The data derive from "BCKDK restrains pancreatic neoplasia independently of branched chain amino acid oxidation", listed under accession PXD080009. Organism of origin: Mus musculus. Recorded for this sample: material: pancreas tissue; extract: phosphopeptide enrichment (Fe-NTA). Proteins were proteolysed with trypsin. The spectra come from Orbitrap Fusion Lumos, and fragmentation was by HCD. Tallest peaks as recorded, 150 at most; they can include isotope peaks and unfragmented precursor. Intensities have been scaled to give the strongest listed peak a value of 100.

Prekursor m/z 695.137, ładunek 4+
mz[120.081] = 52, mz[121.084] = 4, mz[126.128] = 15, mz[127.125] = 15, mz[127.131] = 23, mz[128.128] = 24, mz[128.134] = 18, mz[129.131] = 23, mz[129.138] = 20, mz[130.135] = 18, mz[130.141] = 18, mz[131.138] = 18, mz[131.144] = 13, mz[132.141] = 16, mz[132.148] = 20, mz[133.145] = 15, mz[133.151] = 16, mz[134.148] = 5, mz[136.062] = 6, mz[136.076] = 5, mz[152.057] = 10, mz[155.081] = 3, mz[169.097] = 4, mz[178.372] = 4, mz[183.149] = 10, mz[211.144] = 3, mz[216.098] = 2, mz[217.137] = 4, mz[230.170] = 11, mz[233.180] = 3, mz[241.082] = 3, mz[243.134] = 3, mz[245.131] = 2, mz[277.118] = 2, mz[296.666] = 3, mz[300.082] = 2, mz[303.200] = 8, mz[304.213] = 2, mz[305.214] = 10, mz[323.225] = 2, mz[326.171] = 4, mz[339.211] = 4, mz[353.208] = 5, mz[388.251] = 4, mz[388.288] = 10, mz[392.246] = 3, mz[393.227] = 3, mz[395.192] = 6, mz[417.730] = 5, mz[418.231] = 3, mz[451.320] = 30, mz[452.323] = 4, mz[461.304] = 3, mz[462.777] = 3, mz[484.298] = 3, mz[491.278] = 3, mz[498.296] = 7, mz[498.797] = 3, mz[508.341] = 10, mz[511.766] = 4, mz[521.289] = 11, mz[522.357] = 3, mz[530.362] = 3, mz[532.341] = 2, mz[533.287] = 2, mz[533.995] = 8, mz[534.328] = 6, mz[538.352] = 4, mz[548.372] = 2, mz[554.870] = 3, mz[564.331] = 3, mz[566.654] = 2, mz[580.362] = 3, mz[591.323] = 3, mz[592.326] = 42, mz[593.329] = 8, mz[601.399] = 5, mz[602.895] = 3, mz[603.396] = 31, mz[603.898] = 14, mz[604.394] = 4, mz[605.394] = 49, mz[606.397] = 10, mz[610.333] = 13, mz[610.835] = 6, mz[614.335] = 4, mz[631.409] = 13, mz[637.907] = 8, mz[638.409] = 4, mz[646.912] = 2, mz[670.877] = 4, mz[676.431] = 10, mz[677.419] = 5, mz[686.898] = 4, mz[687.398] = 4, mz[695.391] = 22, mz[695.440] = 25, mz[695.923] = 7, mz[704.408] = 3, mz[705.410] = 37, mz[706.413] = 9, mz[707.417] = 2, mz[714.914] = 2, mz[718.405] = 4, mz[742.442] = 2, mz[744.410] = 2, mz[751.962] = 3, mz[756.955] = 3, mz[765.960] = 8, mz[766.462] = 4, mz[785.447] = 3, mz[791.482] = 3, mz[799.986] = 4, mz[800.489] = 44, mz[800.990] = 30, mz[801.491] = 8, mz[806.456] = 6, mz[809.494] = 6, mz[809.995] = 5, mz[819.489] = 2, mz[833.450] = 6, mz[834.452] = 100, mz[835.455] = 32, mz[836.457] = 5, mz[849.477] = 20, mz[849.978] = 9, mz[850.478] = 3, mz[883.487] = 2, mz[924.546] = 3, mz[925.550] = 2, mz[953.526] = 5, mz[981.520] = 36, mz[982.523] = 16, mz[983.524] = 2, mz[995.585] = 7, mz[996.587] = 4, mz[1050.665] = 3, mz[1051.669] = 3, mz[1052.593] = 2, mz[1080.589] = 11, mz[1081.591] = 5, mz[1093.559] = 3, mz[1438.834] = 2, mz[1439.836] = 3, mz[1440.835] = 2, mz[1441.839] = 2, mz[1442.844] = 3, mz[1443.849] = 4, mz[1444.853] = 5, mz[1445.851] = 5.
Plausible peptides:
#1 [TMTpro]-SEALEFVPIDS[Phospho]PK[TMTpro]APGK[TMTpro], probability 0.99
Mods: a TMTpro tag on the N-terminus, phosphorylation on S11, a TMTpro tag on K13 and a TMTpro tag on K17 | Calculated monoisotopic mass: 2776.5234 Da | Explained intensity: 74% | Cleavages seen: 15 of 16 | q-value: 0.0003 | Taxon: Mus musculus | Stretches of unproven order: P8-I9
Labelled peaks: 120.08: Imm-F, 121.08: Imm-F M+1, 126.13: reporter ion, 127.13: reporter ion, 127.13: reporter ion, 128.13: reporter ion, 128.13: reporter ion, 129.13: reporter ion, 129.14: reporter ion, 130.14: reporter ion, 130.14: reporter ion, 131.14: reporter ion, 131.14: reporter ion, 132.14: reporter ion, 132.15: reporter ion, 133.15: reporter ion, 133.15: reporter ion, 134.15: reporter ion, 155.08: int. PG, 169.10: int. AP, 183.15: int. PI-CO, 211.14: int. PI, 243.13: int. LE, 277.12: int. EF, 303.20: y3++, 305.21: whole tag, 326.17: int. PID, 392.25: b1, 451.32: y1, 452.32: y1 M+1, 508.34: y2, 521.29: b2, 530.36: int. PK[TMTpro], 554.87: y5++, 564.33: a3, 566.65: y10+++, 592.33: b3, 593.33: b3 M+1, 601.40: int. PK[TMTpro]A, 603.40: y6++, 603.90: y6++ M+1, 604.39: y6++ M+2, 605.39: y3, 606.40: y3 M+1, 637.91: y7-H3PO4++, 638.41: y7-H3PO4++ M+1, 676.43: y4, 677.42: a4, 686.90: y7++, 687.40: y7++ M+1, 705.41: b4, 706.41: b4 M+1, 707.42: b4 M+2, 744.41: y8++, 751.96: y9-H3PO4++, 800.49: y10-H3PO4++, 800.99: y10-H3PO4++ M+1, 801.49: y10-H3PO4++ M+2, 806.46: a5, 834.45: b5, 835.46: b5 M+1, 836.46: b5 M+2, 849.48: y10++, 849.98: y10++ M+1, 850.48: y10++ M+2, 953.53: a6, 981.52: b6, 982.52: b6 M+1, 983.52: b6 M+2, 1052.59: a7, 1080.59: b7, 1081.59: b7 M+1